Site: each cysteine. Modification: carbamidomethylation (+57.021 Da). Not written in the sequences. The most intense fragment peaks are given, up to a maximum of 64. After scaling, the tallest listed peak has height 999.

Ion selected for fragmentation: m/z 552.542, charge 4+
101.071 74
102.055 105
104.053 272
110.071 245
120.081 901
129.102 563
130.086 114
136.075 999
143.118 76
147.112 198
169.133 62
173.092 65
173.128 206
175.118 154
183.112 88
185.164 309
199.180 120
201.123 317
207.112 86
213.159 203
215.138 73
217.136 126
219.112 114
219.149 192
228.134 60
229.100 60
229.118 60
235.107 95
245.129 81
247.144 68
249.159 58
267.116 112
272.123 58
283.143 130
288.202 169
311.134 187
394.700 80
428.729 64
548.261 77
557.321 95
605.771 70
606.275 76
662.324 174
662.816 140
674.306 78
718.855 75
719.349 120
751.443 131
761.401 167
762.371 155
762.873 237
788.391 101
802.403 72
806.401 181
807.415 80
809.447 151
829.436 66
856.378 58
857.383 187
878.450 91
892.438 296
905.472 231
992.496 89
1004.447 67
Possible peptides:
#1 FPMIVTASTYAHHPHSVALK: 60%
#2 none of these: 40%
Precursor neutral mass: 2206.139 Da
Interpreted peaks:
101.071 74 ?
102.055 105 ?
104.053 272 immonium M
110.071 245 immonium H
120.081 901 immonium F
129.102 563 y1-H2O
130.086 114 y1-NH3
136.075 999 immonium Y
143.118 76 ?
147.112 198 y1
169.133 62 ?
173.092 65 ?
173.128 206 ?
175.118 154 ?
183.112 88 ?
185.164 309 ?
199.180 120 ?
201.123 317 ?
207.112 86 ?
213.159 203 ?
215.138 73 ?
217.136 126 a2
219.112 114 ?
219.149 192 ?
228.134 60 ?
229.100 60 ?
229.118 60 ?
235.107 95 ?
245.129 81 b2
247.144 68 ?
249.159 58 ?
267.116 112 ?
272.123 58 ?
283.143 130 ?
288.202 169 ?
311.134 187 ?
394.700 80 ?
428.729 64 ?
548.261 77 ?
557.321 95 ?
605.771 70 ?
606.275 76 ?
662.324 174 ?
662.816 140 ?
674.306 78 ?
718.855 75 ?
719.349 120 ?
751.443 131 y7
761.401 167 ?
762.371 155 ?
762.873 237 ?
788.391 101 ?
802.403 72 ?
806.401 181 ?
807.415 80 ?
809.447 151 ?
829.436 66 b8-H2O
856.378 58 ?
857.383 187 ?
878.450 91 ?
892.438 296 ?
905.472 231 ?
992.496 89 ?
1004.447 67 ?

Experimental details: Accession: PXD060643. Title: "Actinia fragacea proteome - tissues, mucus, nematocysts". The sample comes from Actinia fragacea. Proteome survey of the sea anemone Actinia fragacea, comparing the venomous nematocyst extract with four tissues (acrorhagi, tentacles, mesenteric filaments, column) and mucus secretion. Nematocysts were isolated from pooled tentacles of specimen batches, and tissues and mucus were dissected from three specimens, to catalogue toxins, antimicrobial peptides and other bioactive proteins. Recorded for this sample: material: nematocysts; extract: SDT buffer protein extract, trypsin digest. Enzymatic digestion was performed using trypsin. Note that the instrument was Q Exactive HF.